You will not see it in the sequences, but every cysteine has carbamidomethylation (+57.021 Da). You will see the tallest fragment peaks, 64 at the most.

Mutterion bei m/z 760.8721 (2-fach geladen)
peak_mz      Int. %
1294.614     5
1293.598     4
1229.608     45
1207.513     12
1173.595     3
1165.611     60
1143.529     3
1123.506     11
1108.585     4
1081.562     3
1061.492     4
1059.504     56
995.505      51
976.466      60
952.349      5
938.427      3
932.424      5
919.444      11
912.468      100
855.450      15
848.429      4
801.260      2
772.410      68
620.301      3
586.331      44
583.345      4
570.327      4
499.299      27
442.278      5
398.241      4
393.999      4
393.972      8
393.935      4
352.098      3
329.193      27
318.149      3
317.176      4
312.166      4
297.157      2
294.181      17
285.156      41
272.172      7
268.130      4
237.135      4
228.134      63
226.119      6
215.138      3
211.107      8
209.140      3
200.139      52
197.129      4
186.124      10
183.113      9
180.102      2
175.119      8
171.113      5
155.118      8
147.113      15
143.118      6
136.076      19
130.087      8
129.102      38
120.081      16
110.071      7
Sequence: NLGLM[Oxidation]GM[Oxidation]WSGLGPR
Confidence: near certain, 99%
Lower-ranked matches: nothing close
Mods: oxidation on M5 and oxidation on M7 | Monoisotopic mass: 1519.7276 Da | Share of listed intensity explained: 65% | Bonds covered: 12 of 13 | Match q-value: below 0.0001 | Taxon: Schistosoma mansoni | Stretches of unproven order: N1-L2
Fragment assignments: 143.118 -> internal LG-CO | 171.113 -> internal LG | 175.119 -> y1+ | 200.139 -> a2+ | 211.107 -> b2-NH3+ | 228.134 -> b2+ | 268.130 -> b3-NH3+ | 272.172 -> y2+ | 285.156 -> b3+ | 312.166 -> y3-NH3+ | 318.149 -> internal GLM[Oxidation] | 329.193 -> y3+ | 352.098 -> internal M[Oxidation]GM[Oxidation] | 398.241 -> b4+ | 442.278 -> y4+ | 499.299 -> y5+ | 586.331 -> y6+ | 772.410 -> y7+ | 855.450 -> y8-CH4SO+ | 912.468 -> y9-CH4SO+ | 919.444 -> y8+ | 976.466 -> y9+ | 1059.504 -> y10-CH4SO+ | 1123.506 -> y10+ | 1229.608 -> y12-CH4SO+ | 1293.598 -> y12+

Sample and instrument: Sample organism: Schistosoma mansoni. Sample details: material: esophageal fragment; time: adult, 45 days after mouse infection. The protease here was trypsin.